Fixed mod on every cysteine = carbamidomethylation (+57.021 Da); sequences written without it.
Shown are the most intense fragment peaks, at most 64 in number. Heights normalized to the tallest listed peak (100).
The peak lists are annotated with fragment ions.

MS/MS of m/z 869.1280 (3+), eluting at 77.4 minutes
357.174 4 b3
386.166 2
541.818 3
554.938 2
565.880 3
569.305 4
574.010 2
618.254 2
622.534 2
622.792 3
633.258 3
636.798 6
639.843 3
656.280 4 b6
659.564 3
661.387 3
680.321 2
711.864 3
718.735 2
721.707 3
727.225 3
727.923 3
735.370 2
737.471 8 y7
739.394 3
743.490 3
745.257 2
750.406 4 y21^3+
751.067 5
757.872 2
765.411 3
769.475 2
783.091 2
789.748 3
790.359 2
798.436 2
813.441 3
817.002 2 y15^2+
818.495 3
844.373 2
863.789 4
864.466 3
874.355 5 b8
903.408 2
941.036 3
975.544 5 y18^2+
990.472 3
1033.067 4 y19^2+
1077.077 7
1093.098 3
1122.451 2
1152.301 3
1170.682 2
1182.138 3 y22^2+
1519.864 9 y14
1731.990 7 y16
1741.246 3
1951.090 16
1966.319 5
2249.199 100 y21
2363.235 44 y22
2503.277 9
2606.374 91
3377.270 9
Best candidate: LENPSDAM[Oxidation]VLPEVISKEPLGPVVR
P(correct): 90%
Modifications: oxidation on M8
Elemental formula: C115H193N29O37S
Theoretical neutral mass: 2604.3833 Da
Error: -8.1 ppm
Cleavages seen: 8 of 23
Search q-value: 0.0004

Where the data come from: Digestion: trypsin. Acquired on timsTOF Pro.